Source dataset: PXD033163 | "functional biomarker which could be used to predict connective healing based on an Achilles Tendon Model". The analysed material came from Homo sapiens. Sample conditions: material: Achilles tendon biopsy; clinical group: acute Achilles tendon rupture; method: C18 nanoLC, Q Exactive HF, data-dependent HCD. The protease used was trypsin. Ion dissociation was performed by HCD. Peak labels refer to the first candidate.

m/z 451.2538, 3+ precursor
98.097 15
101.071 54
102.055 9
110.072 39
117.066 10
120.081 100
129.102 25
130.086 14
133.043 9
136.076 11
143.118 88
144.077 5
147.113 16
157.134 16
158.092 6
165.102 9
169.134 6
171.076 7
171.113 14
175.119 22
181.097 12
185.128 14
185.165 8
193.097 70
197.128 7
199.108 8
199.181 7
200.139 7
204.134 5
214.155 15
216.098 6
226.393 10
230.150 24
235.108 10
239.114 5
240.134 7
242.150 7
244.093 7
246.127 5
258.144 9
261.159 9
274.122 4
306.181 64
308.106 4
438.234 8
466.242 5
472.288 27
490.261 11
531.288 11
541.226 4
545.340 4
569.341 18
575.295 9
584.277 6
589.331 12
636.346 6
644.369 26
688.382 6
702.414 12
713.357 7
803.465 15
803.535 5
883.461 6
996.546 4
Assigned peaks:
| m/z | ion |
|---|---|
| 175.119 | y1 +R |
| 472.288 | y4 +PTV |
| 569.341 | y5 +P |
| 171.113 | b2 +GI |
| 466.242 | b4 +H(cam)T |
| 636.346 | b6 +LG |
| 158.092 | y1-NH3 |
| 143.118 | a2 |
| 110.072 | imm H |
| 120.081 | imm F |
Proposed sequence: GIH(cam)TLGFPPTVR
Match confidence: tentative
Close rivals: (cam)-GIHTLGFPPTVR - speculative
The fragments leave the site open.